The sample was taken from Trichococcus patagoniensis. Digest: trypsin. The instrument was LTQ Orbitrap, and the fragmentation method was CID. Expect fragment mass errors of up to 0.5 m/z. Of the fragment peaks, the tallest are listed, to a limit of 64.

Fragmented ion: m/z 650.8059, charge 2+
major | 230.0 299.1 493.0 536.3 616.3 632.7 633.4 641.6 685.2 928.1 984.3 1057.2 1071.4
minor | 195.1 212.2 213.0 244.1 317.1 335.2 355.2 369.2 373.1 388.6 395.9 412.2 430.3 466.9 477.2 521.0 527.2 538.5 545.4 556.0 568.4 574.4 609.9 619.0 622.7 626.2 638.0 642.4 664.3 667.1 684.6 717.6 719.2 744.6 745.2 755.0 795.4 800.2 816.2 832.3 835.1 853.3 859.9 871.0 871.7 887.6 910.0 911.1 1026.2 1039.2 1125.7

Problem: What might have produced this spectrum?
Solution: NDSPAAESVGEPK
Estimated probability: 99%

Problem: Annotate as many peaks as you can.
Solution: 213.0 b2-NH3+ | 230.0 b2+ | 244.1 y2+ | 299.1 b3-H2O+ | 317.1 b3+ | 373.1 y3+ | 430.3 y4+ | 493.0 y10++ | 536.3 y11++ | 556.0 b6+ | 616.3 y6+ | 641.6 p-H2O++ | 667.1 b7-H2O+ | 685.2 b7+ | 745.2 y7+ | 755.0 b8-NH3+ | 816.2 y8+ | 853.3 b9-H2O+ | 911.1 b10-NH3+ | 928.1 b10+ | 984.3 y10+ | 1039.2 b11-H2O+ | 1057.2 b11+ | 1071.4 y11+

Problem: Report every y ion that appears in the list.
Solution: y2, y3, y4, y6, y7, y8, y10 and y11.